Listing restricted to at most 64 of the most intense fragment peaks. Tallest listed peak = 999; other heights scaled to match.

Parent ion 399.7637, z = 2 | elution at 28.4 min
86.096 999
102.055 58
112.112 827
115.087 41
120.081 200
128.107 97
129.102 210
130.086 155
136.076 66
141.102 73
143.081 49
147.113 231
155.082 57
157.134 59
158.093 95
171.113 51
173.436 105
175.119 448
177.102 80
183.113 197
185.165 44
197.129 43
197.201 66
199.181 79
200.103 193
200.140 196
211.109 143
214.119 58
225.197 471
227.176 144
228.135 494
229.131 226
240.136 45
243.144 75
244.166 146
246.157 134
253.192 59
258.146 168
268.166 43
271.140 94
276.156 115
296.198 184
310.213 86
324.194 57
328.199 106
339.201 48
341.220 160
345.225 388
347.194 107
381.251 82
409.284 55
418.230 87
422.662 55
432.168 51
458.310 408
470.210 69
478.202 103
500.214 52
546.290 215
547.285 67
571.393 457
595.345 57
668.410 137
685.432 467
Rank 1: INLLVAR
Match confidence: very high
PTMs: none
Formula: C36H67N11O9
Calculated mass: 797.5123 Da
Mass error: +0.7 ppm
Explained intensity: 49%
Cleavages seen: 6 of 6
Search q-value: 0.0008
Protein match: Polysaccharide deacetylase (HMPREF0397_2065, D5RFT0)
Location: 352-358
Measured neutral mass: 797.513 Da
Order not shown by the fragments: none
Fragment annotation: y_1 (175.12), y_2 (246.16), y_3 (345.23), y_4 (458.31), y_5 (571.39), y_6 (685.43), b_2 (228.14), b_3 (341.22), y_1-NH3 (158.09), y_2-NH3 (229.13), y_3-NH3 (328.20), y_6-NH3 (668.41), b_2-NH3 (211.11), b_3-NH3 (324.19), a_2 (200.14), int. VA (171.11), int. LL-CO (199.18), int. LL (227.18), immonium L/I (86.10)

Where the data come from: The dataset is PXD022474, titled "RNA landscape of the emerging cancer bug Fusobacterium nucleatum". The sample originates from Fusobacterium nucleatum subsp. nucleatum ATCC 23726. Recorded for this sample: strain: ATCC 23726. Peptides were produced with trypsin as the protease. The instrument was Orbitrap Fusion, and the fragmentation method was HCD.